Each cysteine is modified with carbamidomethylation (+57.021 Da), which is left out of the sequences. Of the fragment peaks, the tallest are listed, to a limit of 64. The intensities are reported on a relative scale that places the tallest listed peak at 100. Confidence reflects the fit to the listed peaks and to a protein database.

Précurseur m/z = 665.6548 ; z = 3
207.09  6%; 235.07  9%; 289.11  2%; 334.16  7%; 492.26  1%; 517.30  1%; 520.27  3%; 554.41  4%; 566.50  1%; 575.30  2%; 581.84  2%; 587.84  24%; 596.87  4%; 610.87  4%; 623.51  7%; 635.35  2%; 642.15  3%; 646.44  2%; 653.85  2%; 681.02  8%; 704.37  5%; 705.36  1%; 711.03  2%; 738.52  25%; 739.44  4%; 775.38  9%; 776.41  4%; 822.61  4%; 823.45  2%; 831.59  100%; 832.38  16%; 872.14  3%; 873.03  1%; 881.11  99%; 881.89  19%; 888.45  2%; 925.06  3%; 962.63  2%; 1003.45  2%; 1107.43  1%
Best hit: AYVWDN[Deamidated]NKDLAEWLEK
How sure: moderate, 65%
Competing matches: AYVWDNN[Deamidated]KDLAEWLEK (very weak, 35%)
Source protein: Acetyl-CoA carboxylase 1 (ACACA, Q13085) | Location: 2261-2276 | Species: Homo sapiens | Neutral mass: 1993.943 Da
Assigned peaks under the best match:
| m/z | ion |
|---|---|
| 207.09 | a2 |
| 235.07 | b2 |
| 334.16 | b3 |
| 520.27 | b4 |
| 554.41 | b9²⁺ |
| 575.30 | y4 |
| 587.84 | y14³⁺ |
| 610.87 | b10²⁺ |
| 623.51 | y10²⁺ |
| 635.35 | b5 |
| 642.15 | y15³⁺ |
| 646.44 | b11²⁺ |
| 681.02 | y11²⁺ |
| 704.37 | y5 |
| 705.36 | y5+i |
| 738.52 | y12²⁺ |
| 775.38 | y6 |
| 776.41 | y6+i |
| 822.61 | y13-H2O²⁺ |
| 831.59 | y13²⁺ |
| 872.14 | y14-H2O²⁺ |
| 881.11 | y14²⁺ |
| 888.45 | y7 |
| 925.06 | b15²⁺ |
| 962.63 | y15²⁺ |
| 1003.45 | y8 |
| 1107.43 | b9 |

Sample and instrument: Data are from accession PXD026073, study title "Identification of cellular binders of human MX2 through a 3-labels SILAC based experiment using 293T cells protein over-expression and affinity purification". Sample organism: Homo sapiens. Proteolysis: trypsin. Spectrometer: LTQ Orbitrap Velos. Fragment masses are of low resolution, good to about 0.5 m/z.